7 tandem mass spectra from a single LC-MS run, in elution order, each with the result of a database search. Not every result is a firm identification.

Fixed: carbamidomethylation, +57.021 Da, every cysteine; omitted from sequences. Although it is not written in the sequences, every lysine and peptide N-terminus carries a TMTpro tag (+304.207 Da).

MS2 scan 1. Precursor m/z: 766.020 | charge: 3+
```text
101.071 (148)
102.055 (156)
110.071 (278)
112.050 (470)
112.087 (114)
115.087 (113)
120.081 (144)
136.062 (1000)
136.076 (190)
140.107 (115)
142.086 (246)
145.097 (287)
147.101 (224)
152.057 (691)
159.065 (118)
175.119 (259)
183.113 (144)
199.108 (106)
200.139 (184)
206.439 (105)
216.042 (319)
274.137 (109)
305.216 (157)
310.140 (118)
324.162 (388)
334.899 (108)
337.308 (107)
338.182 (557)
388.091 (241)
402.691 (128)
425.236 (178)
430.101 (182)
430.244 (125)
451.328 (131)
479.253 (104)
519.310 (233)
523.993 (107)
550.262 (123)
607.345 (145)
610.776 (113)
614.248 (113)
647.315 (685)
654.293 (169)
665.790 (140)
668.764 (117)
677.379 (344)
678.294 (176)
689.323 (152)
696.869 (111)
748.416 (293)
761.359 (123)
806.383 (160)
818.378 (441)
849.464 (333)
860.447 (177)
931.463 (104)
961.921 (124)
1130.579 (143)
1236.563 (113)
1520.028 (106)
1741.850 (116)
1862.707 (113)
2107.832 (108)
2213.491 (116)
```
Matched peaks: y1 +R (175.119); y2 +Y (338.182); y4 +PD (550.262); y5 +P (647.315); y5(2+) (324.162); y6 +N (761.359); y7 +G (818.378); y8 +I (931.463); b2 +VD (519.310); b4 +SA (677.379); b5 +A (748.416); b6 +T (849.464); int PPD (310.140); int SGY(+79.97) (388.091); int GY(+79.97)E (430.101); immonium E (102.055); immonium R-NH3 (112.087); immonium Y (136.076); immonium Y(ph) (216.042); whole tag (305.216)
Best candidate: VDSAATSGY(+79.97)EIGNPPDYR (confidence 0.95)

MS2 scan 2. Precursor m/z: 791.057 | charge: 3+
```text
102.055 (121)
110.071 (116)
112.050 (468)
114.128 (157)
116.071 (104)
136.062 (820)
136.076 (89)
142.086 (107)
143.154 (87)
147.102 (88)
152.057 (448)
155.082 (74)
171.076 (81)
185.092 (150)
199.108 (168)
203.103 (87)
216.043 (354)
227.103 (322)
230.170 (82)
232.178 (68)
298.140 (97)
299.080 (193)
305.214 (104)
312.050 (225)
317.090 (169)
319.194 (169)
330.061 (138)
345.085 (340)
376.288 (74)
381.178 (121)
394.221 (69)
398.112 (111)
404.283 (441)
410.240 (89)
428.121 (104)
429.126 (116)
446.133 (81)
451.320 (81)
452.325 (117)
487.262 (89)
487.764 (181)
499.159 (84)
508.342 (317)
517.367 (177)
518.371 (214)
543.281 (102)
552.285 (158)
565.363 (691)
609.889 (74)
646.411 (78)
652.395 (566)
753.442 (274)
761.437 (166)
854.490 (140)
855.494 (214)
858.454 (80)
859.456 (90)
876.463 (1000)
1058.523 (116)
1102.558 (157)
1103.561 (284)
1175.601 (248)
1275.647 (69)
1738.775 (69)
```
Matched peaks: y1 +K (451.320); y2 +G (508.342); y3 +G (565.363); y4 +S (652.395); y5 +T (753.442); y6 +T (854.490); b1 +V (404.283); b2 +L (517.367); b3 +E (646.411); b4 +D (761.437); b5 +D (876.463); b7 +PE (1102.558); b5-H2O (858.454); a1 (376.288); int PEA (298.140); int TY(+79.97)T-H2O (428.121); int TY(+79.97)T (446.133); immonium E (102.055); immonium Y (136.076); immonium Y(ph) (216.043); whole tag (305.214)
Best candidate: VLEDDPEATY(+79.97)TTSGGK (confidence 0.75); alternatively VLEDDPEAT(+79.97)YTTSGGK (confidence 0.20)

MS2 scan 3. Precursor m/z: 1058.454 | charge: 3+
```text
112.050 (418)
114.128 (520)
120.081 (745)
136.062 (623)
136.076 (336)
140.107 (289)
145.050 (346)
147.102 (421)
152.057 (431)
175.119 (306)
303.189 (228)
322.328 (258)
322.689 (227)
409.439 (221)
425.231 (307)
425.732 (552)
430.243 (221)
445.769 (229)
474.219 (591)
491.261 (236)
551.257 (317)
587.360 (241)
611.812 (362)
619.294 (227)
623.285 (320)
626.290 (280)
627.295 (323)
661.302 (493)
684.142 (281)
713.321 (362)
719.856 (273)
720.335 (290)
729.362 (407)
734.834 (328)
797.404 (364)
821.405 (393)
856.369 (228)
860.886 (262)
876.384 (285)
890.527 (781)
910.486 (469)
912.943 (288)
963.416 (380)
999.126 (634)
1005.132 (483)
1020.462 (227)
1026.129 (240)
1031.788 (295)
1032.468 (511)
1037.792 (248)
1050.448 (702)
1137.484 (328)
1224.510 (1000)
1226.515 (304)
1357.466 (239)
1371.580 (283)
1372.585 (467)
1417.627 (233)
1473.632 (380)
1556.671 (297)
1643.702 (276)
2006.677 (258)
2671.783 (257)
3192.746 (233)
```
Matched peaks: y1 +R (175.119); y6 (626.290); y7 +S (713.321); y8 +Y (876.384); y9 +S (963.416); y10 +S (1050.448); y11 +S (1137.484); y12 +S (1224.510); y13 +F (1371.580); b5(2+) (474.219); b3-H3PO4 (587.360); b5-H3PO4(2+) (425.231); b7-H2O(2+) (551.257); b9-H2O(2+) (623.285); b10-H3PO4(2+) (611.812); immonium F (120.081); immonium Y (136.076); y13 iso1 (1372.585)
Best candidate: RGS(+79.97)FDATGSGFSM(+15.99)TFSSSSYSSSGYGR (confidence 0.90)

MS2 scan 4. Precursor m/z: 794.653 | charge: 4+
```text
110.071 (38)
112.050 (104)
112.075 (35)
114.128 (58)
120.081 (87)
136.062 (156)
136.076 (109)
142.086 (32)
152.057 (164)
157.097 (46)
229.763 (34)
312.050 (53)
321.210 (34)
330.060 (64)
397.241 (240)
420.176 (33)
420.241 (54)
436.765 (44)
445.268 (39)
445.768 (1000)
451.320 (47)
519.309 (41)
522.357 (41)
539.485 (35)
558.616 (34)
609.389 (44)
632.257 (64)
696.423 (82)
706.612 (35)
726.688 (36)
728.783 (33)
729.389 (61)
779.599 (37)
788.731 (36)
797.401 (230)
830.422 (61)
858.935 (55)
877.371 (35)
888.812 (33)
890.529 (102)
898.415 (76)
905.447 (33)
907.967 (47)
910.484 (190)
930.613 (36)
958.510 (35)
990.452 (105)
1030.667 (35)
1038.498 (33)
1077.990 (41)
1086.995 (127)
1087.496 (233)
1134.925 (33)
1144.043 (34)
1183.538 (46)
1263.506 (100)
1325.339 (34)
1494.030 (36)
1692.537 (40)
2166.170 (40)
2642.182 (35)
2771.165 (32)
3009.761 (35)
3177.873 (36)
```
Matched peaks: y1 +K (451.320); y2 +A (522.357); y3 +S (609.389); y4 +S (696.423); y5(2+) +P (397.241); y6 +P (890.529); y6(2+) (445.768); b1 +D (420.241); b2 +V (519.309); b4 +YD (797.401); b5 +I (910.484); b14(2+) (907.967); b16(2+) +Y(+79.97)D (1086.995); y6-H2O(2+) (436.765); b16-H2O(2+) (1077.990); int GV (157.097); immonium H (110.071); immonium Y (136.076); b16(2+) iso1 (1087.496)
Best candidate: DVYDIPPSHTTQGVY(+79.97)DIPPSSAK (confidence 0.50); alternatively DVY(+79.97)DIPPSHTTQGVYDIPPSSAK (confidence 0.40)

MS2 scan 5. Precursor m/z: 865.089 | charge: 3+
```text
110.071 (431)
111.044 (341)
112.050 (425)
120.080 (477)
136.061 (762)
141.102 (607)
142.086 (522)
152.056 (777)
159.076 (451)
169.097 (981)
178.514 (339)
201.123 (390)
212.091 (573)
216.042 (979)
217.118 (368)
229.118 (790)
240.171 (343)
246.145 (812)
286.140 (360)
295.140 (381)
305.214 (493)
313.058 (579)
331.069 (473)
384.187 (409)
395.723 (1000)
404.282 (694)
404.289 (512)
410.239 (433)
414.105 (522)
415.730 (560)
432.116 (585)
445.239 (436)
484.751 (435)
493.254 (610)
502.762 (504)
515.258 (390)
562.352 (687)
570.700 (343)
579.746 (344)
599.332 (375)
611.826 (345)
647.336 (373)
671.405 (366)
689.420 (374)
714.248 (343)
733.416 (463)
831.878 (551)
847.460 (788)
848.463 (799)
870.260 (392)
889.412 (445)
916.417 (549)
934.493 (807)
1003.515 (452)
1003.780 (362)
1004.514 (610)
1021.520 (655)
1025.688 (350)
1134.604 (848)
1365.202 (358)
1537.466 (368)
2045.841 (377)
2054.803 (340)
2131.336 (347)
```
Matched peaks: y2 +NL (246.145); y7 (647.336); b1 +V (404.282); b3 +SA (562.352); b5 +GN (733.416); b7 +GG (847.460); b8 +S (934.493); b9 +S (1021.520); b10 +L (1134.604); y2-NH3 (229.118); b9-H2O (1003.515); int TNPA (384.187); int PAVAA (410.239); int SY(+79.97)T-H2O (414.105); int SY(+79.97)T (432.116); immonium Y(ph) (216.042); whole tag (305.214); b7 iso1 (848.463)
Best candidate: VSAGNGGSSLSY(+79.97)TNPAVAATSANL (confidence 0.85)

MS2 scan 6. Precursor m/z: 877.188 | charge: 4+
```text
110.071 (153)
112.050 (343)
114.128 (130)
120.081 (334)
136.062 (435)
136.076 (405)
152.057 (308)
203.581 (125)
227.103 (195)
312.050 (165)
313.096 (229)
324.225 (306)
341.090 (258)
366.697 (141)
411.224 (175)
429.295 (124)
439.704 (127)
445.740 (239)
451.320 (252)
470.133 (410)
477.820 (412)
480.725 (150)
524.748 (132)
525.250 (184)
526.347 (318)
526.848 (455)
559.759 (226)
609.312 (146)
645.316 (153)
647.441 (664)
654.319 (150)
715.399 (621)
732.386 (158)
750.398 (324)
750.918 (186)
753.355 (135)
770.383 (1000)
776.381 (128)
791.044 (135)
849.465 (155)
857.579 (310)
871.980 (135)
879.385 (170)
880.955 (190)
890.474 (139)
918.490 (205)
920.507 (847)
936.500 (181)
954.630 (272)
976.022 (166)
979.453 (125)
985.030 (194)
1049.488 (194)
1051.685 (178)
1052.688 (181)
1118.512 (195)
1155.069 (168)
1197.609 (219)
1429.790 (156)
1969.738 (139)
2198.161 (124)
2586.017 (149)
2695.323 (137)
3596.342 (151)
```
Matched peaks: y10 (1429.790); y10(2+) (715.399); y11(2+) +A (750.918); y13(2+) +EL (871.980); y14(2+) +P (920.507); y15(2+) +E (985.030); y17(2+) +PY(+79.97) (1155.069); y17(3+) (770.383); b4 (750.398); b5 +V (849.465); b6 +S (936.500); b8 +FN (1197.609); y15-H2O(2+) (976.022); b4-H2O (732.386); b6-H2O (918.490); int PELA (411.224); int PY(+79.97)E (470.133); immonium F (120.081); immonium Y (136.076)
Best candidate: QESTVSFNPY(+79.97)EPELAPWAADKGPQR (confidence 0.90)

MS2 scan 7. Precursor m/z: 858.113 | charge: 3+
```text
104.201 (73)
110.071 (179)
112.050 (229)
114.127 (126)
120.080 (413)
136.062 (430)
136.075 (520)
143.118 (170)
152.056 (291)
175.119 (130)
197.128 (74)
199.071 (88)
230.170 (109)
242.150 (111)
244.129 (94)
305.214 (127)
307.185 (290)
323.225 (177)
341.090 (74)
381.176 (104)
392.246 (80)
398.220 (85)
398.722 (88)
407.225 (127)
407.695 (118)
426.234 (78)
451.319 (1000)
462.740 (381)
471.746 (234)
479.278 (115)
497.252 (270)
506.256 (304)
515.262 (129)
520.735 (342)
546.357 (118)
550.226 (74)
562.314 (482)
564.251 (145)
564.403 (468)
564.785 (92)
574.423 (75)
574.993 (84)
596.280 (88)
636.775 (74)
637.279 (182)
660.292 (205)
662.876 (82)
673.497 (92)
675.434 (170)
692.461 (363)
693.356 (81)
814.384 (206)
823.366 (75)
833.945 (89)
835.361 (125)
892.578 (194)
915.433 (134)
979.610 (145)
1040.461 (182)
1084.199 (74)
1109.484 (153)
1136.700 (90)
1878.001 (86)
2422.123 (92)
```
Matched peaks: y1 +K (451.319); y2 +L (564.403); y3 +Q (692.461); y5 +SL (892.578); y6 +S (979.610); b1 +S (392.246); b2 +S (479.278); b3 +T(+79.97) (660.292); b7 (1040.461); y3-NH3 (675.434); b3-H3PO4 (562.314); b8-H2O (1109.484); int GVS (244.129); int PPGE (381.176); immonium F (120.080); immonium Y (136.075); whole tag (305.214)
Best candidate: SST(+79.97)PPGESYFGVSSLQLK (confidence 0.98)

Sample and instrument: Sample source (organism): Homo sapiens. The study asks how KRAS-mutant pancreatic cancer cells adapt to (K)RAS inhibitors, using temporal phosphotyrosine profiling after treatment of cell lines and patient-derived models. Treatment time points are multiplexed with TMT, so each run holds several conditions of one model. Tryptic peptides TMT-labelled and pooled; phosphotyrosine immunoprecipitation (4G10, PT66) then Fe-NTA cleanup; C18 capillary nanoLC, DDA on Orbitrap Exploris 480; crude total peptides run on Q Exactive Plus for channel normalisation. Conditions of this sample: material: pancreatic cancer cells. Protein digestion was performed with trypsin. The mass spectrometer used was Orbitrap Exploris 480, with HCD as the fragmentation method.